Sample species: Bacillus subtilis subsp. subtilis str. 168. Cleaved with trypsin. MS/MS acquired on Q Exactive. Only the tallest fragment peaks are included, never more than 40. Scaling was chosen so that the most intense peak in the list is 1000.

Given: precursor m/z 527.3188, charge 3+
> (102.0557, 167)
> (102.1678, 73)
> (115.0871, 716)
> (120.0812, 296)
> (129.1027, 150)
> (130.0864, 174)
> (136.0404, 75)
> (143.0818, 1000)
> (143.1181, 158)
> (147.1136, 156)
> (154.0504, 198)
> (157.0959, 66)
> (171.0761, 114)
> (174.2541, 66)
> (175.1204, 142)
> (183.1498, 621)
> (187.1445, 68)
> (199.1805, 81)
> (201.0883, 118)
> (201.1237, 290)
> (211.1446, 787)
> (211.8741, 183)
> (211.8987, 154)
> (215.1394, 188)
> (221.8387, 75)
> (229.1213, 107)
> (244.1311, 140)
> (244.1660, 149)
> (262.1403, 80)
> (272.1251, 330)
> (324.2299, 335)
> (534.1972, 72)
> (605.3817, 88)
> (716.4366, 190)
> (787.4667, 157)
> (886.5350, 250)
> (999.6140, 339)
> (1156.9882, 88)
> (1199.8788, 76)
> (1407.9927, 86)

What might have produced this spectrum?
AAEVPIIVAVNKIDK
Confidence: 99%

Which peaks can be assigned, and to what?
147.1136 y1
262.1403 y2
716.4366 y6
787.4667 y7
886.5350 y8
999.6140 y9
605.3817 y11^2
143.0818 b2
272.1251 b3
129.1027 y1-H2O
130.0864 y1-NH3
115.0871 a2
244.1311 a3
183.1498 internal PI-CO
201.0883 internal AE
211.1446 internal PI
324.2299 internal PII
102.0557 imm. E

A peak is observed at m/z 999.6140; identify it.
m/z 999.6140 is due to y9, that is, the last 9 residues (IVAVNKIDK), charge 1+.

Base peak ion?
The peak at m/z 143.0818 belongs to b2, i.e. the first 2 residues (AA), charge 1+.

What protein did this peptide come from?
Translation initiation factor IF-2 (infB, P17889), residues 316 to 330.

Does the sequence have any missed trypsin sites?
Yes, 1: after K12.